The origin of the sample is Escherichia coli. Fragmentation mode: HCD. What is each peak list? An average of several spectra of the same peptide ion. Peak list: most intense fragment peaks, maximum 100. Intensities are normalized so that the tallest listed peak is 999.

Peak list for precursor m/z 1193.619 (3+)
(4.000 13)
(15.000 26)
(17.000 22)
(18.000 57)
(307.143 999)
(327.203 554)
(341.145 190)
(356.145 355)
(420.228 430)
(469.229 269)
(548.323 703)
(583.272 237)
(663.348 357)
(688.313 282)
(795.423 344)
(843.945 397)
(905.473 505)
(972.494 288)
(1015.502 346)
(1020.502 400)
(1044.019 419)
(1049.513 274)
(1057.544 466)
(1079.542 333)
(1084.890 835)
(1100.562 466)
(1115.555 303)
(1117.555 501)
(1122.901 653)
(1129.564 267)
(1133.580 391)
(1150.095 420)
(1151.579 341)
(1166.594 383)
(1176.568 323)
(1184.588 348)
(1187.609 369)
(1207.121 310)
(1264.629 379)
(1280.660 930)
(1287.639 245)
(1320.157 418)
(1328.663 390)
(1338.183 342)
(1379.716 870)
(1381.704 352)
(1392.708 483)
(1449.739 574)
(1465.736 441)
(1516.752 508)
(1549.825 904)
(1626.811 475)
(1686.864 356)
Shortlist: {"LVNPEELKQDAIDAVEQHGIVFIDEIDKIC(+57.02)K": 0.99}
Theoretical neutral mass: 3577.8338 Da; Explained intensity: 80%; Bond coverage: 20 of 30; Source protein: ATP-dependent protease ATPase subunit HslU (hslU, P0A6H5); Protein positions: 233-263; Order not fixed by the main ion series: L1-V2, P4-L7, A11-D13, A14-V15, E16-Q17, E25-I26, C30-K31
Fragment annotation: 307.143 y2; 1280.660 y10; 1549.825 y13; 1379.716 y11; 1084.890 y28^3; 548.323 y4; 1122.901 y29^3; 1449.739 b26-H2O^2; 327.203 b3; 905.473 y7; 1392.708 y24^2; 1626.811 y28^2; 1057.544 y18^2; 1100.562 b20^2; 1465.736 b13; 420.228 y3; 1150.095 b21^2; 1044.019 b19^2; 1320.157 y23-NH3^2; 1020.502 y8; 843.945 y14^2; 1133.580 y9; 1328.663 y23^2; 1166.594 b10; 1264.629 y22^2; 1187.609 prec-H2O^3; 663.348 y5; 1686.864 y14; 356.145 int PEE; 1015.502 b18^2; 795.423 b7; 1207.121 y21^2; 1115.555 y9-H2O; 972.494 y16^2; 469.229 int PEEL; 341.145 int NPE